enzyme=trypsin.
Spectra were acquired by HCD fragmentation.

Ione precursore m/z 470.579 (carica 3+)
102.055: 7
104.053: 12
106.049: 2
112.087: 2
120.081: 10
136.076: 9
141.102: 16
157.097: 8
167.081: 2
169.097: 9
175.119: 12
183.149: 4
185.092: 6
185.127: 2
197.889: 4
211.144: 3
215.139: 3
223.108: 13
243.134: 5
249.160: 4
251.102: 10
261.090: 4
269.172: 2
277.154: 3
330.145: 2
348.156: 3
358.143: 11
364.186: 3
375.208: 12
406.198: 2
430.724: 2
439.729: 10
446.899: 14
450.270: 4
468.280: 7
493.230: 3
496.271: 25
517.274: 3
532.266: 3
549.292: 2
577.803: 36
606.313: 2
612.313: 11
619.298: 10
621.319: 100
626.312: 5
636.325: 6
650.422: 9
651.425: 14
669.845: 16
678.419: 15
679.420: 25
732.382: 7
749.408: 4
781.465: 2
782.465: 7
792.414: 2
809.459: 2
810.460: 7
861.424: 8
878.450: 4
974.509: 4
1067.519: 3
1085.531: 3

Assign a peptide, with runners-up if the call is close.
APSYLEISSMRR, probability 99%

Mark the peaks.
102.055 [Imm-E] | 104.053 [Imm-M] | 112.087 [Imm-R-NH3] | 136.076 [Imm-Y] | 141.102 [a2] | 157.097 [int PS-CO] | 167.081 [int PS-H2O] | 169.097 [b2] | 175.119 [y1] | 185.092 [int PS] | 215.139 [int LE-CO] | 223.108 [int SY-CO] | 243.134 [int LE] | 249.160 [int YL-CO] | 251.102 [int SY] | 277.154 [int YL] | 330.145 [int PSY-H2O] | 348.156 [int PSY] | 364.186 [int SYL] | 375.208 [y6 2+] | 406.198 [int YLE] | 430.724 [y7-H2O 2+] | 439.729 [y7 2+] | 446.899 [y11 3+] | 493.230 [int SYLE] | 496.271 [y8 2+] | 532.266 [y4-NH3] | 549.292 [y4] | 577.803 [y9 2+] | 612.313 [y10-H2O 2+] | 619.298 [y5-NH3] | 621.319 [y10 2+] | 636.325 [y5] | 669.845 [y11 2+] | 732.382 [y6-NH3] | 749.408 [y6] | 878.450 [y7] | 974.509 [y8-NH3]